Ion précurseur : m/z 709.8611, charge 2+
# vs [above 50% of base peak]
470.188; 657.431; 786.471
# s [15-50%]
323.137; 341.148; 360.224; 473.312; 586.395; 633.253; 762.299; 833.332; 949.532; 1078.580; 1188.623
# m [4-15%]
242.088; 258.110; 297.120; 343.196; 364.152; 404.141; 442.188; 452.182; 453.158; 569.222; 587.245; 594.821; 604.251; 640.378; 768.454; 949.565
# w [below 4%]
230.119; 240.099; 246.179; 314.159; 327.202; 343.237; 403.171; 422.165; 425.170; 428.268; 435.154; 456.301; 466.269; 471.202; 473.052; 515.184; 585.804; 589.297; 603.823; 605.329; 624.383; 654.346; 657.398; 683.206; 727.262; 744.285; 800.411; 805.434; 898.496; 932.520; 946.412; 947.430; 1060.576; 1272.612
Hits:
1. [Gln->pyro-Glu]-QTQEYEALLNVK, near certain, 99%
Modifications: cyclisation to pyroglutamate on the N-terminus; Formula: C63H99N15O22; Calculated mass: 1417.7089 Da; Precursor mass error: -0.9 ppm; Share of listed intensity explained: 84%; Cleavages seen: 11 of 11; Protein match: KRT18 protein (KRT18, A6H7D3); Protein positions: 371-382; Measured neutral mass: 1417.708 Da; Order taken from the database: none
Fragment ions: [(246.179, "y2 +VK"), (360.224, "y3 +N"), (473.312, "y4 +L"), (586.395, "y5 +L"), (657.431, "y6 +A"), (786.471, "y7 +E"), (949.532, "y8 +Y"), (1078.580, "y9 +E"), (603.823, "y10^2 +Q"), (654.346, "y11^2 +T"), (341.148, "b3 +[Gln->pyro-Glu]-QTQ"), (470.188, "b4 +E"), (633.253, "b5 +Y"), (762.299, "b6 +E"), (833.332, "b7 +A"), (946.412, "b8 +L"), (1272.612, "b11 +LNV"), (343.196, "y3-17"), (768.454, "y7-18"), (932.520, "y8-17"), (466.269, "y8-18^2"), (1060.576, "y9-18"), (1188.623, "y10-18"), (594.821, "y10-18^2"), (323.137, "b3-18"), (452.182, "b4-18"), (453.158, "b4-17"), (744.285, "b6-18"), (240.099, "int QE-18"), (258.110, "int QE"), (327.202, "int LNV"), (364.152, "int YEA")]

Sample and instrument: The sample was taken from Bos taurus. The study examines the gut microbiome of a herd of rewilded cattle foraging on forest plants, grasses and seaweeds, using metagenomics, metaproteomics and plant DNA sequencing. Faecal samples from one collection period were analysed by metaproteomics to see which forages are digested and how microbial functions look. Experimental condition: material: feces; setting: rewilded free-ranging herd, forest and coastal foraging; extract: microbial cell protein, in-gel tryptic digest. The peptides result from digestion with trypsin. The instrument was timsTOF Pro.